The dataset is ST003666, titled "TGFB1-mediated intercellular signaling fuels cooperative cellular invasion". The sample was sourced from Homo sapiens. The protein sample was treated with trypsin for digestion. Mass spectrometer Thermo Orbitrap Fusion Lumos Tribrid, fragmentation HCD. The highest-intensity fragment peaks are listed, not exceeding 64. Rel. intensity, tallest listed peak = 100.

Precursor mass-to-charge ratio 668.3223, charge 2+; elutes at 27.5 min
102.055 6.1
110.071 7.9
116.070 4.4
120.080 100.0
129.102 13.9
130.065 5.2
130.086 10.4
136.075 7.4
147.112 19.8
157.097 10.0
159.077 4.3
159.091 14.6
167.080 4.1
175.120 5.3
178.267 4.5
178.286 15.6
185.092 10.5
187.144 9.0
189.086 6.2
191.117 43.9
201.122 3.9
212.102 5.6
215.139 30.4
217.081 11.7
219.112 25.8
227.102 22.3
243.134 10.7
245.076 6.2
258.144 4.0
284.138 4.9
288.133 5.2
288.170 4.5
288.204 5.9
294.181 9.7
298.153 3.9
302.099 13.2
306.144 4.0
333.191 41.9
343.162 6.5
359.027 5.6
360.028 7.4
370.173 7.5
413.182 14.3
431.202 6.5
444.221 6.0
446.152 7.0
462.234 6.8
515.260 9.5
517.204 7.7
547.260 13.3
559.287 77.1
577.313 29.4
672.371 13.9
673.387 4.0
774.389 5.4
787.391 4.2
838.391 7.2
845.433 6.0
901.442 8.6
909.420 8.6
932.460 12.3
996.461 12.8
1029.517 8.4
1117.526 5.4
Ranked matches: {"LEPSANM[Oxidation]PWFK": "99%"}
Modified residues: oxidation on M7
Formula: C62H90N14O17S
Precursor mass error: -2.1 ppm
Share of listed intensity explained: 42%
Observed mass: 1334.630 Da
Peptide ends: one end was not made by the enzyme
Annotation:
  120.08 immonium F
  215.14 a2
  577.31 y4
  147.11 y1
  159.09 immonium W
  129.10 y1-18
  547.26 y9^2
  996.46 y8
  932.46 y8-64
  243.13 b2
  130.09 y1-17
  294.18 y2
  515.26 y9-64^2
  909.42 y7
  1029.52 y9-64
  517.20 internal-PSANM[Oxidation]
  370.17 internal-PSAN
  838.39 y6
  102.06 immonium E
  845.43 y7-64
  774.39 y6-64